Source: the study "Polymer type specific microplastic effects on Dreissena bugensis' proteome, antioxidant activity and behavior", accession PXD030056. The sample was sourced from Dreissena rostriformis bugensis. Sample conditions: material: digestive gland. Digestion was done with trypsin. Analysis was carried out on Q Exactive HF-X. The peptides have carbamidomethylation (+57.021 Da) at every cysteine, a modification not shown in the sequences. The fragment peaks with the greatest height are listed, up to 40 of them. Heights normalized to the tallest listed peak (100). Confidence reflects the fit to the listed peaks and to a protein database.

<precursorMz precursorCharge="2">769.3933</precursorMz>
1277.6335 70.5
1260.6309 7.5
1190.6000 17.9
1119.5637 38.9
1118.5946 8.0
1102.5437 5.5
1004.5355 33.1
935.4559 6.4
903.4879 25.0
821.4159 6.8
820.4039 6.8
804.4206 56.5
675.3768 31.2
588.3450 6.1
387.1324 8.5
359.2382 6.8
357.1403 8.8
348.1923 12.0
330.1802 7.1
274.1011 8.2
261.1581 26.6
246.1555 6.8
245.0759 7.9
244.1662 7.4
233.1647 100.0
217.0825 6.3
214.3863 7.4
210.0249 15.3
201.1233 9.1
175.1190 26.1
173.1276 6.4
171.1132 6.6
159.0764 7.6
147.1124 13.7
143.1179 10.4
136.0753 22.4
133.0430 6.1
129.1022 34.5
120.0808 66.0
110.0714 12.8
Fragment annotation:
- 175.1190: y1
- 246.1555: y2
- 359.2382: y3
- 588.3450: y5
- 675.3768: y6
- 804.4206: y7
- 903.4879: y8
- 1004.5355: y9
- 1119.5637: y10
- 1190.6000: y11
- 1277.6335: y12
- 261.1581: b2
- 348.1923: b3
- 1102.5437: y10-NH3
- 330.1802: b3-H2O
- 233.1647: a2
- 159.0764: int. SA
- 173.1276: int. IS-CO
- 201.1233: int. IS
- 217.0825: int. DT
- 274.1011: int. SAD
- 120.0808: imm F
Candidates, best first:
#1 FISADTVESTQLAR [99%]
Matched intensity: 74%
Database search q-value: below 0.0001
Measured neutral mass: 1536.772 Da
Residues whose order the peaks leave open: F1-I2, T10-Q11